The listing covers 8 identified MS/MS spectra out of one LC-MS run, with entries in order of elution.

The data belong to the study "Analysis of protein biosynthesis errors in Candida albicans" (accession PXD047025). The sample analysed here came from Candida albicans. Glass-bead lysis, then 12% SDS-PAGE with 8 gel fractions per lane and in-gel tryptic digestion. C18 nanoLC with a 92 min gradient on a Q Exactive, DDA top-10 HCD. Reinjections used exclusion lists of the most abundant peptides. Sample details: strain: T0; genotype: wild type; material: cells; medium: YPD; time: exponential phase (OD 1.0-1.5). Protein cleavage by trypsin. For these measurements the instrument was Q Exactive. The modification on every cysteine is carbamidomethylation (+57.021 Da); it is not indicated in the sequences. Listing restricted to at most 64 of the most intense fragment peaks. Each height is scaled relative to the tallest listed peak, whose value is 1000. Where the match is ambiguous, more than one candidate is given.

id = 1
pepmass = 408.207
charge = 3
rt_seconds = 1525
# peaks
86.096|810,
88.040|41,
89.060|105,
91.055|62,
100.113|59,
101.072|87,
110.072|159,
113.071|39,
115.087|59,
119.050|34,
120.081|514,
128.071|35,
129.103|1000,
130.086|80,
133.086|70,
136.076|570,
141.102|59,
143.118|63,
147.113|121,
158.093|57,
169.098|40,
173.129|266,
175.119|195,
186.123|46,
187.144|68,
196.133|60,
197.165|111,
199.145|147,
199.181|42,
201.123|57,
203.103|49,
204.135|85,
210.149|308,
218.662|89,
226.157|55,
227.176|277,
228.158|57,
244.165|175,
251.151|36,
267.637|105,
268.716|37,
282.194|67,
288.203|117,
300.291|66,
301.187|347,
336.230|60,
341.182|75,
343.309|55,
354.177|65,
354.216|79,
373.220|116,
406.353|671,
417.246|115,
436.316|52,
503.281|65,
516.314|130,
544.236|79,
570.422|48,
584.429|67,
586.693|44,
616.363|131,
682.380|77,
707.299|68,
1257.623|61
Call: KDGQDYVEIR [confident, 98%]
Bond coverage: 5 of 9
Annotated peaks:
- Imm-L/I, 86.10
- Imm-D, 88.04
- Imm-Q, 101.07
- Imm-Y, 136.08
- y1-NH3, 158.09
- y1, 175.12
- y2, 288.20
- y3, 417.25
- y4, 516.31
- b5, 544.24
- b6, 707.30

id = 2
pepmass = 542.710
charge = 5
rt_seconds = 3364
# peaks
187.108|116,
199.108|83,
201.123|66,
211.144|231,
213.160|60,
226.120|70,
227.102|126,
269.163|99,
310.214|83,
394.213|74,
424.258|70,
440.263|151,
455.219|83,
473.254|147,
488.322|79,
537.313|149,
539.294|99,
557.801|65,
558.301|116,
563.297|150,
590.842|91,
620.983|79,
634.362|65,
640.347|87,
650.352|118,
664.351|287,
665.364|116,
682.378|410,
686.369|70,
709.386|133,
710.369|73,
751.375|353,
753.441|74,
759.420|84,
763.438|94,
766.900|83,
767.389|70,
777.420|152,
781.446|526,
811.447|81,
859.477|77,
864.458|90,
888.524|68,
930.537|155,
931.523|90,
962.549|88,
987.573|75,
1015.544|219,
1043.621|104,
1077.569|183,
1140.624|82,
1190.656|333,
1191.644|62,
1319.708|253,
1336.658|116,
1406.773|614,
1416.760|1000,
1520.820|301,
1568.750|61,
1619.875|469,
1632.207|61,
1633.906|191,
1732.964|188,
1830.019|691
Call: EKDVPLVVPIVNPEHIDVVENKVK [confident, 99%]
Bond coverage: 12 of 23
Annotated peaks:
- internal VPL, 310.21
- internal PIVN, 424.26
- b4-NH3, 455.22
- y4, 488.32
- b10-NH3^2, 537.31
- prec-NH3^5, 539.29
- y10^2, 590.84
- internal PIVNPE, 650.35
- b18^3, 665.36
- b6, 682.38
- b7-H2O, 763.44
- b7, 781.45
- y8, 930.54
- y9, 1043.62
- y12, 1406.77
- y13, 1520.82
- y14, 1619.88
- y15, 1732.96
- y16, 1830.02

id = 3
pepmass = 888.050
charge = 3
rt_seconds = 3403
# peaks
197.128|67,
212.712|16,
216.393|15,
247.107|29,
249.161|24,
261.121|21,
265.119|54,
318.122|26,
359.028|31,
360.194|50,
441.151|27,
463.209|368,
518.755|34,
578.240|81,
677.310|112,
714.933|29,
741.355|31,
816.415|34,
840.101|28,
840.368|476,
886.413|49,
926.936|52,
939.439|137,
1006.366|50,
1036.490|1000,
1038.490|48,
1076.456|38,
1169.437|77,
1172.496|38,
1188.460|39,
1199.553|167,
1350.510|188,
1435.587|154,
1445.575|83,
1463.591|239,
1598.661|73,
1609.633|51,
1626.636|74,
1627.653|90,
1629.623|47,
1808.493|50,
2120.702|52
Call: EYCENDGRYYIYPVYVDGACR [probable, 90%]
Bond coverage: 8 of 20
Annotated peaks:
- internal PV, 197.13
- a2, 265.12
- y2-NH3, 318.12
- internal YPV, 360.19
- y4, 463.21
- y9^2, 518.76
- y5, 578.24
- y6, 677.31
- y7, 840.37
- y8, 939.44
- b8-H2O, 1006.37
- y9, 1036.49
- b9-H2O, 1169.44
- y10, 1199.55
- b10, 1350.51
- b11-H2O, 1445.58
- b11, 1463.59
- b12-NH3, 1609.63

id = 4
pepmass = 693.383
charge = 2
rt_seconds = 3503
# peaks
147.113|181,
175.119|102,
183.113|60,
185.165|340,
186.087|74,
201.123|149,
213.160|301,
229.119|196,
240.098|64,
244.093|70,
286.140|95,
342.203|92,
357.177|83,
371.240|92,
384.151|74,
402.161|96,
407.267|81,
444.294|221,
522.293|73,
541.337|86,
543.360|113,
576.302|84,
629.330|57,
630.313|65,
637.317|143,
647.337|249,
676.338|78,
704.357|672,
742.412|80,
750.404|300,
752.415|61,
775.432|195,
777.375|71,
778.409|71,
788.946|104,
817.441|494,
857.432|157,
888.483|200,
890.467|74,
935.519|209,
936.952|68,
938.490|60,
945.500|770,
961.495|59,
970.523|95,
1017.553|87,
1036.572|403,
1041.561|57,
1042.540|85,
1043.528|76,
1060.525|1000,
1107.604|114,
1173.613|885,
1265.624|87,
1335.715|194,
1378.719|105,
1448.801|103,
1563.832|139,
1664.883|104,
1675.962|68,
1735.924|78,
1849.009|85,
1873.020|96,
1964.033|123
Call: LVIDGALGTELER [confident, 99%]
Bond coverage: 8 of 12
Annotated peaks:
- y1, 175.12
- a2, 185.17
- internal ID-CO, 201.12
- b2, 213.16
- internal ID, 229.12
- internal DGA, 244.09
- internal IDG, 286.14
- internal IDGA, 357.18
- y5-H2O, 629.33
- y5-NH3, 630.31
- y5, 647.34
- y6, 704.36
- y7, 817.44
- y8, 888.48
- y9, 945.50
- y10, 1060.53
- y11, 1173.61
Likely also present: ANDTVKIDLATGKIDDFIK (3+, m/z 693.04): y1 147.11, b2 186.09, b4 402.16, y3 407.27, y4 522.29, y5 637.32, b7 742.41, y6 750.40, b8 857.43, y8 935.52, b9 970.52, y9 1036.57, b10 1041.56, y10 1107.60, y12 1335.72, y13 1448.80, y15 1675.96

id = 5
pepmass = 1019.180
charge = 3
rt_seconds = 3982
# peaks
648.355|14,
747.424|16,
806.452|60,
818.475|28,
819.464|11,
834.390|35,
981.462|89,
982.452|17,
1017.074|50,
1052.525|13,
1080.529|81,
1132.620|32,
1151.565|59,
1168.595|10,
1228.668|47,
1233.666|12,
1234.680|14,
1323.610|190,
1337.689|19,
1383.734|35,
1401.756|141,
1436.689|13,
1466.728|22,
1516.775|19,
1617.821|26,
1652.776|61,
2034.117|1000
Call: (pyro)-QHGSDRVAFVAGDITDPATSKTAVETAISK [probable, 90%]
Bond coverage: 10 of 29
Annotated peaks:
- y6, 648.36
- y7, 747.42
- y8, 818.48
- b8, 834.39
- b9, 981.46
- b10, 1080.53
- b11, 1151.57
- b13, 1323.61
- b14, 1436.69
- b16, 1652.78

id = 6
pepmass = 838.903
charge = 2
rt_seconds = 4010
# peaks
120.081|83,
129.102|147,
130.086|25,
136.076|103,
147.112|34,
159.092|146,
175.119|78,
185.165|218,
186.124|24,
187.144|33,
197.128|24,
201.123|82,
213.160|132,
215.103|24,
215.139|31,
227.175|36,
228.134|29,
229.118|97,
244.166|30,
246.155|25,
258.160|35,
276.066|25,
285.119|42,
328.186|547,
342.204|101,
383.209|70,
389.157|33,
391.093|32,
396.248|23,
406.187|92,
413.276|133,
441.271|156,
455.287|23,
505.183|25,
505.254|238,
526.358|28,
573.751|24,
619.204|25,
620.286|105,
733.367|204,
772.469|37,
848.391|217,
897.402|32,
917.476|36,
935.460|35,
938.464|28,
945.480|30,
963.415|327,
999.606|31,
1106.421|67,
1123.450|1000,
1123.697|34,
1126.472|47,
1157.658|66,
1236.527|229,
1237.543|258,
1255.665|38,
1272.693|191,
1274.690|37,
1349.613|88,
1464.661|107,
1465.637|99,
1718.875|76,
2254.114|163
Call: LVDLLCDDIDVCAR [confident, 99%]
Bond coverage: 12 of 13
Annotated peaks:
- y1, 175.12
- a2, 185.17
- internal DL-CO, 201.12
- b2, 213.16
- internal VD, 215.10
- internal LL, 227.18
- internal DL, 229.12
- y2, 246.16
- internal CD, 276.07
- b3, 328.19
- internal DLL, 342.20
- y3-NH3, 389.16
- internal CDD, 391.09
- y3, 406.19
- a4, 413.28
- b4, 441.27
- y4, 505.25
- y5, 620.29
- y6, 733.37
- y7, 848.39
- y8, 963.42
- y9-NH3, 1106.42
- y9, 1123.45
- y10, 1236.53
- y11, 1349.61
- y12, 1464.66

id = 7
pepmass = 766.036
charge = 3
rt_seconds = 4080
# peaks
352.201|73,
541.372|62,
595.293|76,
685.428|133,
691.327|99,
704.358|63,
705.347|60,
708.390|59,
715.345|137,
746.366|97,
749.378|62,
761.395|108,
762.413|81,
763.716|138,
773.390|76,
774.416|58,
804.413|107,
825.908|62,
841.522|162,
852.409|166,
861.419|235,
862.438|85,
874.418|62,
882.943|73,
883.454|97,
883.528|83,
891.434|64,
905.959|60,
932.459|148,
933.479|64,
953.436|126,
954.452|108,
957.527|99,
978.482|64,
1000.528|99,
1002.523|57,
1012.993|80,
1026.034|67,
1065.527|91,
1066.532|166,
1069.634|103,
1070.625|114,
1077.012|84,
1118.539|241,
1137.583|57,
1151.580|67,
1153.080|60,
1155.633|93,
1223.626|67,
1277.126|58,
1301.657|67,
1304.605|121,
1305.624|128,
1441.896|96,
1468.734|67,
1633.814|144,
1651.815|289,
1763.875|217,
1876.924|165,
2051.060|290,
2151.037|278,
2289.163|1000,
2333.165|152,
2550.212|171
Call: AAEFNIELEDVSITHM(ox)TFGR [probable, 90%]
Bond coverage: 5 of 19
Annotated peaks:
- y14^2, 825.91
- y8, 978.48
- y17^2, 1012.99
- y9, 1065.53
- b15-H2O, 1651.82
- y15, 1763.88

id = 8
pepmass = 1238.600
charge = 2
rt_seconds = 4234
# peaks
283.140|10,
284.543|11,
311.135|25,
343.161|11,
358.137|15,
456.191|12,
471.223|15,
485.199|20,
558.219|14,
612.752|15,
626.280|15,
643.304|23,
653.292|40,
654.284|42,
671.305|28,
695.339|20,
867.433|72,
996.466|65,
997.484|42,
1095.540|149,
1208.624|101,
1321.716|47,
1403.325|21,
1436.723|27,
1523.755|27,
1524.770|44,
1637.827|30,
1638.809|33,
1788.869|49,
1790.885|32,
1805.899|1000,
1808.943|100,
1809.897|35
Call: EAQDNLPANSDIIVEATNFSTAR [confident, 99%]
Bond coverage: 11 of 22
Annotated peaks:
- internal PAN, 283.14
- b3-H2O, 311.14
- internal DNL, 343.16
- internal QDN, 358.14
- internal PANSD, 485.20
- b5, 558.22
- a6, 643.30
- b6-H2O, 653.29
- b6-NH3, 654.28
- b6, 671.31
- y6, 695.34
- y8, 867.43
- y9, 996.47
- y10, 1095.54
- y11, 1208.62
- y12, 1321.72
- y13, 1436.72
- y14, 1523.76
- y14 13C, 1524.77
- y15, 1637.83
- y17-NH3, 1788.87
- y17, 1805.90